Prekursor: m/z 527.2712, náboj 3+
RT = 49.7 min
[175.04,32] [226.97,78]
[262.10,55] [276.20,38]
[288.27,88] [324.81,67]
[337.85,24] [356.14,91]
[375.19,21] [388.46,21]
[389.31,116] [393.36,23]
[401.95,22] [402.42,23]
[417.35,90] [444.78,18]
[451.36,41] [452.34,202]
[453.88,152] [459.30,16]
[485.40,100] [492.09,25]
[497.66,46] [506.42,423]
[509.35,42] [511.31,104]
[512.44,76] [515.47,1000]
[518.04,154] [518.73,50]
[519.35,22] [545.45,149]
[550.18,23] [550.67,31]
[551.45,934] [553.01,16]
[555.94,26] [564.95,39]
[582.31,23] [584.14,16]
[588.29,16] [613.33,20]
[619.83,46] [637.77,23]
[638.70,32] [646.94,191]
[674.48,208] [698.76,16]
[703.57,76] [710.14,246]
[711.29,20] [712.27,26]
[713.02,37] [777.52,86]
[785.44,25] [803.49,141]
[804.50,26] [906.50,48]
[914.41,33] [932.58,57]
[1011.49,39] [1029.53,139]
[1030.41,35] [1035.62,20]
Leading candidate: (tmtpro)-M(ox)VPEEEQELR (prob. 99%)
PTMs: a TMTpro tag on the N-terminus and oxidation on M1
Elemental formula: C60[13C]7H111N15[15N]2O24S
Monoisotopic mass: 1578.7884 Da
Mass error: +2.1 ppm
Observed mass: 1578.792 Da
Residues whose order the peaks leave open: none
Fragment annotation: y2 = 288.27; y5++ = 337.85; b4++ = 389.31; y6++ = 402.42; y3 = 417.35; b1 = 452.34; b5++ = 453.88; y8-H2O++ = 506.42; b6-H2O++ = 509.35; y8++ = 515.47; y4 = 545.45; b2 = 551.45; y9++ = 564.95; b8++ = 646.94; y5 = 674.48; b9++ = 703.57; b4 = 777.52; y6-H2O = 785.44; y6 = 803.49; y6 13C = 804.50; b5 = 906.50; y7 = 932.58; y8 = 1029.53; y8 13C = 1030.41; b6 = 1035.62

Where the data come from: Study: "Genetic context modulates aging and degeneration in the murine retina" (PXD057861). Sample origin: Mus musculus. The sample: material: retina; mixed conditions: nine mouse strains at 4, 12 and 18 months, both sexes, plus pooled carrier channel. Digested with trypsin. Instrument = Orbitrap Eclipse; fragmentation = CID. Low-resolution MS/MS; allow 0.5 m/z on fragment masses.